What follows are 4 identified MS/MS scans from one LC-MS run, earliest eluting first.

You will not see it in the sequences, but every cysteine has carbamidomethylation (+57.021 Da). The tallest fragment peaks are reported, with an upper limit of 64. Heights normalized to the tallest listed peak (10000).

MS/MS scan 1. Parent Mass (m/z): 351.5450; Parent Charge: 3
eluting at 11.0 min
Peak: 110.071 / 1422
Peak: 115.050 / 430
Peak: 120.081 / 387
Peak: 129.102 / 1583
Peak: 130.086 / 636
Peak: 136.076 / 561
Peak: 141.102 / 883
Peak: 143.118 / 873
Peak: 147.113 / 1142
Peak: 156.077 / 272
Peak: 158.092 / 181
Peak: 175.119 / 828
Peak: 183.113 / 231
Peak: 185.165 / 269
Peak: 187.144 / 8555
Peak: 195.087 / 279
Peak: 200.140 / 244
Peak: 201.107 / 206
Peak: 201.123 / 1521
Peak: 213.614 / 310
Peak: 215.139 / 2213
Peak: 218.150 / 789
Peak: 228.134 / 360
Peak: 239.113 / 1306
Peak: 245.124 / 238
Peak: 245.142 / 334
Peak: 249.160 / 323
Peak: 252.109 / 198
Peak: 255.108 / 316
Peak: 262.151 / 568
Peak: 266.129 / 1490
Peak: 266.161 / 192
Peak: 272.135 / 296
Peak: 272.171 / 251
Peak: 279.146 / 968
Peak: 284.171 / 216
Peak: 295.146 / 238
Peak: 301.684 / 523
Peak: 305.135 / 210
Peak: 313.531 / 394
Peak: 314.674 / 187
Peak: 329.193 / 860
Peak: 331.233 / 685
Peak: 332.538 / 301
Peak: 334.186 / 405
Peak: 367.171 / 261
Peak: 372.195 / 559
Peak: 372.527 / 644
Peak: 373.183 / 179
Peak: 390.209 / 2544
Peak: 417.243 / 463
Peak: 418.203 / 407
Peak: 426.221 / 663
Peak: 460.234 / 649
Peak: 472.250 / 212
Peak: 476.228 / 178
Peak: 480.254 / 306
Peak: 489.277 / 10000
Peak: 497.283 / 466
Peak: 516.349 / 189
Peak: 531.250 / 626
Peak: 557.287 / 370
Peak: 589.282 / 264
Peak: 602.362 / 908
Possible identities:
#1 HTQLK[+114.0429]LAK (high)
Fragment assignments:
Peak: 110.071 / 1422 [Imm-H]
Peak: 115.050 / 430 [unassigned]
Peak: 120.081 / 387 [unassigned]
Peak: 129.102 / 1583 [y1-H2O]
Peak: 130.086 / 636 [y1-NH3]
Peak: 136.076 / 561 [unassigned]
Peak: 141.102 / 883 [unassigned]
Peak: 143.118 / 873 [unassigned]
Peak: 147.113 / 1142 [y1]
Peak: 156.077 / 272 [unassigned]
Peak: 158.092 / 181 [unassigned]
Peak: 175.119 / 828 [unassigned]
Peak: 183.113 / 231 [unassigned]
Peak: 185.165 / 269 [unassigned]
Peak: 187.144 / 8555 [unassigned]
Peak: 195.087 / 279 [unassigned]
Peak: 200.140 / 244 [y2-H2O]
Peak: 201.107 / 206 [unassigned]
Peak: 201.123 / 1521 [y2-NH3]
Peak: 213.614 / 310 [unassigned]
Peak: 215.139 / 2213 [unassigned]
Peak: 218.150 / 789 [y2]
Peak: 228.134 / 360 [unassigned]
Peak: 239.113 / 1306 [b2]
Peak: 245.124 / 238 [unassigned]
Peak: 245.142 / 334 [unassigned]
Peak: 249.160 / 323 [unassigned]
Peak: 252.109 / 198 [unassigned]
Peak: 255.108 / 316 [unassigned]
Peak: 262.151 / 568 [unassigned]
Peak: 266.129 / 1490 [unassigned]
Peak: 266.161 / 192 [unassigned]
Peak: 272.135 / 296 [unassigned]
Peak: 272.171 / 251 [unassigned]
Peak: 279.146 / 968 [unassigned]
Peak: 284.171 / 216 [unassigned]
Peak: 295.146 / 238 [unassigned]
Peak: 301.684 / 523 [unassigned]
Peak: 305.135 / 210 [unassigned]
Peak: 313.531 / 394 [unassigned]
Peak: 314.674 / 187 [unassigned]
Peak: 329.193 / 860 [unassigned]
Peak: 331.233 / 685 [y3]
Peak: 332.538 / 301 [unassigned]
Peak: 334.186 / 405 [unassigned]
Peak: 367.171 / 261 [b3]
Peak: 372.195 / 559 [unassigned]
Peak: 372.527 / 644 [unassigned]
Peak: 373.183 / 179 [unassigned]
Peak: 390.209 / 2544 [unassigned]
Peak: 417.243 / 463 [unassigned]
Peak: 418.203 / 407 [unassigned]
Peak: 426.221 / 663 [unassigned]
Peak: 460.234 / 649 [unassigned]
Peak: 472.250 / 212 [unassigned]
Peak: 476.228 / 178 [unassigned]
Peak: 480.254 / 306 [b4]
Peak: 489.277 / 10000 [unassigned]
Peak: 497.283 / 466 [unassigned]
Peak: 516.349 / 189 [unassigned]
Peak: 531.250 / 626 [unassigned]
Peak: 557.287 / 370 [unassigned]
Peak: 589.282 / 264 [unassigned]
Peak: 602.362 / 908 [unassigned]

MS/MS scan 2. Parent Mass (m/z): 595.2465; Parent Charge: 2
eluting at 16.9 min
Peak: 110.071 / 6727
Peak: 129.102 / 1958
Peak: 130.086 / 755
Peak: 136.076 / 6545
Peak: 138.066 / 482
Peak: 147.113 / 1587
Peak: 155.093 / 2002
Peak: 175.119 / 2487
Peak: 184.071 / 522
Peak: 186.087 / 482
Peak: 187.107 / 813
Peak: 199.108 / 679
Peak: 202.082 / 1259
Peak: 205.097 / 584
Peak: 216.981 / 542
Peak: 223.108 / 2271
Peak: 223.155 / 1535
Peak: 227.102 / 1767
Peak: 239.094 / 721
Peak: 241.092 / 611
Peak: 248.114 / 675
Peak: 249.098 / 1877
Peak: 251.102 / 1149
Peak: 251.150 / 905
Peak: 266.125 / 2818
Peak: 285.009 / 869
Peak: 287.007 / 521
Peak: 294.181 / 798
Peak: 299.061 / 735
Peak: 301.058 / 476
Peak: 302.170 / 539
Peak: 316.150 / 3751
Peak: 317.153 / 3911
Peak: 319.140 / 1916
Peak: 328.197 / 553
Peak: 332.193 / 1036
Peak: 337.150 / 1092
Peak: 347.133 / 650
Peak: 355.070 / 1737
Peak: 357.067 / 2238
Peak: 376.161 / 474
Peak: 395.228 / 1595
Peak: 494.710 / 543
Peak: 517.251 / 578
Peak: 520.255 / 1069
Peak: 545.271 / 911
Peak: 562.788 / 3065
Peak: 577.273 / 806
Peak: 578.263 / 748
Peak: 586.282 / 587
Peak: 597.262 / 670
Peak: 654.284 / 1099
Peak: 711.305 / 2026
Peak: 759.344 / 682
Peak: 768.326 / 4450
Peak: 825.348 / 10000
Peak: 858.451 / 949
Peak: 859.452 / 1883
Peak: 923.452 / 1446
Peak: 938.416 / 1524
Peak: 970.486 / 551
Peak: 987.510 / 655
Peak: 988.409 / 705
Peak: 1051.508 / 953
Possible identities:
#1 GGSYGGGGGSYDR (very high)
Fragment assignments:
Peak: 110.071 / 6727 [unassigned]
Peak: 129.102 / 1958 [unassigned]
Peak: 130.086 / 755 [unassigned]
Peak: 136.076 / 6545 [Imm-Y]
Peak: 138.066 / 482 [unassigned]
Peak: 147.113 / 1587 [unassigned]
Peak: 155.093 / 2002 [unassigned]
Peak: 175.119 / 2487 [y1]
Peak: 184.071 / 522 [b3-H2O]
Peak: 186.087 / 482 [unassigned]
Peak: 187.107 / 813 [unassigned]
Peak: 199.108 / 679 [unassigned]
Peak: 202.082 / 1259 [b3]
Peak: 205.097 / 584 [unassigned]
Peak: 216.981 / 542 [unassigned]
Peak: 223.108 / 2271 [unassigned]
Peak: 223.155 / 1535 [unassigned]
Peak: 227.102 / 1767 [unassigned]
Peak: 239.094 / 721 [unassigned]
Peak: 241.092 / 611 [unassigned]
Peak: 248.114 / 675 [unassigned]
Peak: 249.098 / 1877 [unassigned]
Peak: 251.102 / 1149 [unassigned]
Peak: 251.150 / 905 [unassigned]
Peak: 266.125 / 2818 [unassigned]
Peak: 285.009 / 869 [unassigned]
Peak: 287.007 / 521 [unassigned]
Peak: 294.181 / 798 [unassigned]
Peak: 299.061 / 735 [unassigned]
Peak: 301.058 / 476 [unassigned]
Peak: 302.170 / 539 [unassigned]
Peak: 316.150 / 3751 [unassigned]
Peak: 317.153 / 3911 [unassigned]
Peak: 319.140 / 1916 [unassigned]
Peak: 328.197 / 553 [unassigned]
Peak: 332.193 / 1036 [unassigned]
Peak: 337.150 / 1092 [unassigned]
Peak: 347.133 / 650 [b4-H2O]
Peak: 355.070 / 1737 [unassigned]
Peak: 357.067 / 2238 [unassigned]
Peak: 376.161 / 474 [unassigned]
Peak: 395.228 / 1595 [unassigned]
Peak: 494.710 / 543 [y10++]
Peak: 517.251 / 578 [unassigned]
Peak: 520.255 / 1069 [unassigned]
Peak: 545.271 / 911 [unassigned]
Peak: 562.788 / 3065 [unassigned]
Peak: 577.273 / 806 [unassigned]
Peak: 578.263 / 748 [unassigned]
Peak: 586.282 / 587 [unassigned]
Peak: 597.262 / 670 [y5]
Peak: 654.284 / 1099 [y6]
Peak: 711.305 / 2026 [y7]
Peak: 759.344 / 682 [unassigned]
Peak: 768.326 / 4450 [y8]
Peak: 825.348 / 10000 [y9]
Peak: 858.451 / 949 [unassigned]
Peak: 859.452 / 1883 [unassigned]
Peak: 923.452 / 1446 [unassigned]
Peak: 938.416 / 1524 [unassigned]
Peak: 970.486 / 551 [unassigned]
Peak: 987.510 / 655 [unassigned]
Peak: 988.409 / 705 [y10]
Peak: 1051.508 / 953 [unassigned]

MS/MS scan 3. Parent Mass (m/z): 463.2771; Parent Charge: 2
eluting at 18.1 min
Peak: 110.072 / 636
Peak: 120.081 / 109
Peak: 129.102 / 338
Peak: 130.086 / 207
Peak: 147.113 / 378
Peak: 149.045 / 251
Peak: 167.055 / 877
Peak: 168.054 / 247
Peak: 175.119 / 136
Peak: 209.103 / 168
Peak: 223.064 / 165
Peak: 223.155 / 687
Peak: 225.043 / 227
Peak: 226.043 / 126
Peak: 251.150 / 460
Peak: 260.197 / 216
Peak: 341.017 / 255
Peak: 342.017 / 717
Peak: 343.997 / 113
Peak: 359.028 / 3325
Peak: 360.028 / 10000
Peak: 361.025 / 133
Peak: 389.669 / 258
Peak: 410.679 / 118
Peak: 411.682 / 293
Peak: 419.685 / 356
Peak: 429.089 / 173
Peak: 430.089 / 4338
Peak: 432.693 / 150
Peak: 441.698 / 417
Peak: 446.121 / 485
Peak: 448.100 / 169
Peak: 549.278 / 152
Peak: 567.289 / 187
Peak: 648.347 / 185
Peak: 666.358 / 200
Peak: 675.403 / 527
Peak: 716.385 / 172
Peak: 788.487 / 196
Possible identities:
#1 HITQSVLK (high)
Fragment assignments:
Peak: 110.072 / 636 [Imm-H]
Peak: 120.081 / 109 [unassigned]
Peak: 129.102 / 338 [y1-H2O]
Peak: 130.086 / 207 [y1-NH3]
Peak: 147.113 / 378 [y1]
Peak: 149.045 / 251 [unassigned]
Peak: 167.055 / 877 [unassigned]
Peak: 168.054 / 247 [unassigned]
Peak: 175.119 / 136 [unassigned]
Peak: 209.103 / 168 [unassigned]
Peak: 223.064 / 165 [unassigned]
Peak: 223.155 / 687 [a2]
Peak: 225.043 / 227 [unassigned]
Peak: 226.043 / 126 [unassigned]
Peak: 251.150 / 460 [b2]
Peak: 260.197 / 216 [y2]
Peak: 341.017 / 255 [unassigned]
Peak: 342.017 / 717 [unassigned]
Peak: 343.997 / 113 [unassigned]
Peak: 359.028 / 3325 [unassigned]
Peak: 360.028 / 10000 [unassigned]
Peak: 361.025 / 133 [unassigned]
Peak: 389.669 / 258 [unassigned]
Peak: 410.679 / 118 [unassigned]
Peak: 411.682 / 293 [unassigned]
Peak: 419.685 / 356 [unassigned]
Peak: 429.089 / 173 [unassigned]
Peak: 430.089 / 4338 [unassigned]
Peak: 432.693 / 150 [unassigned]
Peak: 441.698 / 417 [unassigned]
Peak: 446.121 / 485 [unassigned]
Peak: 448.100 / 169 [unassigned]
Peak: 549.278 / 152 [b5-H2O]
Peak: 567.289 / 187 [b5]
Peak: 648.347 / 185 [b6-H2O]
Peak: 666.358 / 200 [b6]
Peak: 675.403 / 527 [y6]
Peak: 716.385 / 172 [unassigned]
Peak: 788.487 / 196 [y7]

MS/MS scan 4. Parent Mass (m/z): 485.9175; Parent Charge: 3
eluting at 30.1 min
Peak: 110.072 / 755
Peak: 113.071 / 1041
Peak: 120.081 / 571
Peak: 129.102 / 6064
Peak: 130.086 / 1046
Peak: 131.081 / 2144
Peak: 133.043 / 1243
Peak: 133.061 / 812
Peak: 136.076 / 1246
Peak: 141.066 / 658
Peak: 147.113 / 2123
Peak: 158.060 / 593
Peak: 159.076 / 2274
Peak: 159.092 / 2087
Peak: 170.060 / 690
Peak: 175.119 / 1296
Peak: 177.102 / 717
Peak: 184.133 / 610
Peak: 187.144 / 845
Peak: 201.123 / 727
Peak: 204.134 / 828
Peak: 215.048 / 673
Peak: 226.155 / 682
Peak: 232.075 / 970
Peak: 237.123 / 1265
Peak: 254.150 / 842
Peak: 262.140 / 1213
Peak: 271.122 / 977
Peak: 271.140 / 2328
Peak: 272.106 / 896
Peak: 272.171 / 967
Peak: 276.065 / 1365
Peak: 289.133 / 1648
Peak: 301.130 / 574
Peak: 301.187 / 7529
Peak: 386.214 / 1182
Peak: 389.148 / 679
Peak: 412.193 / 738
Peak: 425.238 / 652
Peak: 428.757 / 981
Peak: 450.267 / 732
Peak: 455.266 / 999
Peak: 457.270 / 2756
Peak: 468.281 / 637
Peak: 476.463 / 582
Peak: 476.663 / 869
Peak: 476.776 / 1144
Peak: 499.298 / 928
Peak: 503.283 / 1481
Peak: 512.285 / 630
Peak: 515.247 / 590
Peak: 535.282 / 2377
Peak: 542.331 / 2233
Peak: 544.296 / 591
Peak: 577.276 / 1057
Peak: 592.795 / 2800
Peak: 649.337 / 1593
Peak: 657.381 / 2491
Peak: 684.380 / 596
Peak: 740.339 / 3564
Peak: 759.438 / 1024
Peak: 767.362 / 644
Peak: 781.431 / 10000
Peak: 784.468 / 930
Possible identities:
#1 GTLDCKPNAINPR (very high)
Fragment assignments:
Peak: 110.072 / 755 [unassigned]
Peak: 113.071 / 1041 [unassigned]
Peak: 120.081 / 571 [unassigned]
Peak: 129.102 / 6064 [unassigned]
Peak: 130.086 / 1046 [unassigned]
Peak: 131.081 / 2144 [a2]
Peak: 133.043 / 1243 [Imm-C(cam)]
Peak: 133.061 / 812 [unassigned]
Peak: 136.076 / 1246 [unassigned]
Peak: 141.066 / 658 [b2-H2O]
Peak: 147.113 / 2123 [unassigned]
Peak: 158.060 / 593 [unassigned]
Peak: 159.076 / 2274 [b2]
Peak: 159.092 / 2087 [unassigned]
Peak: 170.060 / 690 [unassigned]
Peak: 175.119 / 1296 [y1]
Peak: 177.102 / 717 [unassigned]
Peak: 184.133 / 610 [unassigned]
Peak: 187.144 / 845 [unassigned]
Peak: 201.123 / 727 [unassigned]
Peak: 204.134 / 828 [unassigned]
Peak: 215.048 / 673 [unassigned]
Peak: 226.155 / 682 [unassigned]
Peak: 232.075 / 970 [unassigned]
Peak: 237.123 / 1265 [unassigned]
Peak: 254.150 / 842 [b3-H2O]
Peak: 262.140 / 1213 [unassigned]
Peak: 271.122 / 977 [unassigned]
Peak: 271.140 / 2328 [unassigned]
Peak: 272.106 / 896 [unassigned]
Peak: 272.171 / 967 [y2]
Peak: 276.065 / 1365 [unassigned]
Peak: 289.133 / 1648 [unassigned]
Peak: 301.130 / 574 [unassigned]
Peak: 301.187 / 7529 [unassigned]
Peak: 386.214 / 1182 [y3]
Peak: 389.148 / 679 [LDC internal]
Peak: 412.193 / 738 [unassigned]
Peak: 425.238 / 652 [unassigned]
Peak: 428.757 / 981 [unassigned]
Peak: 450.267 / 732 [unassigned]
Peak: 455.266 / 999 [y8++]
Peak: 457.270 / 2756 [unassigned]
Peak: 468.281 / 637 [unassigned]
Peak: 476.463 / 582 [unassigned]
Peak: 476.663 / 869 [unassigned]
Peak: 476.776 / 1144 [unassigned]
Peak: 499.298 / 928 [y4]
Peak: 503.283 / 1481 [unassigned]
Peak: 512.285 / 630 [unassigned]
Peak: 515.247 / 590 [unassigned]
Peak: 535.282 / 2377 [y9++]
Peak: 542.331 / 2233 [unassigned]
Peak: 544.296 / 591 [unassigned]
Peak: 577.276 / 1057 [unassigned]
Peak: 592.795 / 2800 [b11++]
Peak: 649.337 / 1593 [y11++]
Peak: 657.381 / 2491 [unassigned]
Peak: 684.380 / 596 [y6]
Peak: 740.339 / 3564 [unassigned]
Peak: 759.438 / 1024 [unassigned]
Peak: 767.362 / 644 [unassigned]
Peak: 781.431 / 10000 [y7]
Peak: 784.468 / 930 [unassigned]

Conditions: Material from Phaffia rhodozyma was analysed. Sample details: strain: CBS 6938; material: cells; time: 12 h culture; extract: K-ε-GG ubiquitin remnant peptide enrichment. The protease here was trypsin. Spectra from Q Exactive HF-X, fragmentation method HCD.